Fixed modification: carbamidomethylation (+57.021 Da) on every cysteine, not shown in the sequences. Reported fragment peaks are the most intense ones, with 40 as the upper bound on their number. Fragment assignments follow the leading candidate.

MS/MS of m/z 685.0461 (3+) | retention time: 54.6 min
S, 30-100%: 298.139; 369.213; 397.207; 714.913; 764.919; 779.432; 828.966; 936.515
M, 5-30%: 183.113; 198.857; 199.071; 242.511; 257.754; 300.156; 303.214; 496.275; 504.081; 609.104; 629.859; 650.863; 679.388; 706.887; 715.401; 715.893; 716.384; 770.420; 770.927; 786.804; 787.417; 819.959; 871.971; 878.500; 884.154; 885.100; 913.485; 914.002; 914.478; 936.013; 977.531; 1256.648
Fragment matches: none
Candidates, best first: no peptide assigned

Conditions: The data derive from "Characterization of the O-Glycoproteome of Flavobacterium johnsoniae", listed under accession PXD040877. The sample was obtained from Flavobacterium johnsoniae UW101. Sample conditions: strain: UW101; extract: SDS-PAGE gel bands, trypsin digest. Proteins were proteolysed with trypsin. MS used: Orbitrap Fusion Lumos.